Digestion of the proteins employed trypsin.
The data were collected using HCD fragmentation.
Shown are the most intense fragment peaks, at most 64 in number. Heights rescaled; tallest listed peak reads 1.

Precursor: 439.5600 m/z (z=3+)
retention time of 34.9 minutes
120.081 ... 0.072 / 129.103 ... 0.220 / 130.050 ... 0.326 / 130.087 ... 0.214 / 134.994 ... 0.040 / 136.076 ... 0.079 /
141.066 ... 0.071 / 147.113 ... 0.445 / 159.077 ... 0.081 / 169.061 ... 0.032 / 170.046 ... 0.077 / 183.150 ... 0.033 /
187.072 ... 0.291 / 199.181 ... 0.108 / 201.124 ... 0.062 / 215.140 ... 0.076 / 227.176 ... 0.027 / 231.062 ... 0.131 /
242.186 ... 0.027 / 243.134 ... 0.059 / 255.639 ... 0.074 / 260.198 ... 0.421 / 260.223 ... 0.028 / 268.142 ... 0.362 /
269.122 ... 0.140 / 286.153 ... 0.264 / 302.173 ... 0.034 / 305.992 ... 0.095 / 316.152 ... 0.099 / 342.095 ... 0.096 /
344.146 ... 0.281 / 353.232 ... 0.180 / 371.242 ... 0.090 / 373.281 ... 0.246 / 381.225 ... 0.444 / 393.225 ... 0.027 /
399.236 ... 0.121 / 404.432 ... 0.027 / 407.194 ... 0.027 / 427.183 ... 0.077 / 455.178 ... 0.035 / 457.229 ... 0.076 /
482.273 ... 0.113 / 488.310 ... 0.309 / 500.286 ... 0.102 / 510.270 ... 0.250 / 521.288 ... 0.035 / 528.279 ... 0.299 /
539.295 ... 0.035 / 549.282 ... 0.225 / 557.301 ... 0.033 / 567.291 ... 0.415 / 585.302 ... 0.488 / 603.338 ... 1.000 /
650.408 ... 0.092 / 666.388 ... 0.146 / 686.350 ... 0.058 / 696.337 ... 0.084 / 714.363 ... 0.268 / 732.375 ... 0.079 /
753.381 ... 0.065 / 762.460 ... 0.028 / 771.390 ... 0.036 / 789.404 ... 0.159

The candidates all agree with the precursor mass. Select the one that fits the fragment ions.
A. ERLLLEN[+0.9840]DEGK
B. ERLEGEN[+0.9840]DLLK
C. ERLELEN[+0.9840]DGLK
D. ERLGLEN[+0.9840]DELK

Option B. Matched fragment ions of the b and y series: 3 for A, 12 for B, 6 for C and 4 for D.

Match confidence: strong
Assigned peaks:
129.103 → y1-H2O
130.087 → y1-NH3
147.113 → y1
159.077 → int EG-CO
169.061 → int EG-H2O
187.072 → int EG
199.181 → int LL-CO
215.140 → int LE-CO
227.176 → int LL
231.062 → int N[+0.9840]D
242.186 → y2-H2O
243.134 → int LE
255.639 → b4-H2O++
260.198 → y2
268.142 → b2-H2O
286.153 → b2
302.173 → y5++
344.146 → int N[+0.9840]DL
371.242 → a3
373.281 → y3
381.225 → b3-H2O
399.236 → b3
457.229 → int N[+0.9840]DLL
488.310 → y4
500.286 → a4
510.270 → b4-H2O
528.279 → b4
567.291 → b5-H2O
585.302 → b5
603.338 → y5
696.337 → b6-H2O
714.363 → y6-H2O
732.375 → y6
771.390 → y7-H2O
789.404 → y7